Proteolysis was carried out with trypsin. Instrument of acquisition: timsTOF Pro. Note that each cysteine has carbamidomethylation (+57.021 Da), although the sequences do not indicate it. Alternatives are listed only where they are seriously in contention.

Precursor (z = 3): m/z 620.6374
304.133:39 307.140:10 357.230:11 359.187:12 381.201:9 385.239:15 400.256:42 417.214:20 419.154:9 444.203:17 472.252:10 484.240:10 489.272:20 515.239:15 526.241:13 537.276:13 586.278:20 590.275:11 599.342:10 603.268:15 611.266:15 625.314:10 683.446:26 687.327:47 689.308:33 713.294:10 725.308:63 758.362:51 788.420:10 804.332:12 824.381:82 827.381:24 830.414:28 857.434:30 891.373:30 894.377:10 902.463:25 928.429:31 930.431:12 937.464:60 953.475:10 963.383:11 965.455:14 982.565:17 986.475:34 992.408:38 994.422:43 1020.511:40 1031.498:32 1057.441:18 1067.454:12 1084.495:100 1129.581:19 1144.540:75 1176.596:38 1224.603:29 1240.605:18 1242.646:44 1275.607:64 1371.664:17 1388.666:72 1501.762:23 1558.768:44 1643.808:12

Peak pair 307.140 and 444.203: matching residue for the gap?
gap=137.063; residue=histidine (H); residue mass=137.059

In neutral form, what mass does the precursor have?
Computed: 1858.890 Da. Method: (m/z − 1.00728) × 3.

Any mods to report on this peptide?
No, there is none to report.

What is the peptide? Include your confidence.
AETGLLMGTEVATAAHCK
P(correct): 99%

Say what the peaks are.
| m/z | ion |
|---|---|
| 1144.540 | y11 |
| 1388.666 | y13 |
| 758.362 | y7 |
| 687.327 | y6 |
| 1558.768 | y15 |
| 986.475 | y9 |
| 857.434 | y8 |
| 830.414 | y16^2 |
| 1501.762 | y14 |
| 586.278 | y5 |
| 444.203 | y3 |
| 515.239 | y4 |
| 307.140 | y2 |

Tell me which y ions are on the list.
y2, y3, y4, y5, y6, y7, y8, y9, y11, y13, y14, y15 and y16.

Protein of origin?
chorismate mutase (SAMN05444388_11134, A0A1M5T990), residues 79 to 96; the same sequence is also encoded elsewhere (other genes: 1).

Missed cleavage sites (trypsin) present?
No.

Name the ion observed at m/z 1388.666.
Ion y13 is the peak at m/z 1388.666: the last 13 residues (LMGTEVATAAHCK), charge 1+.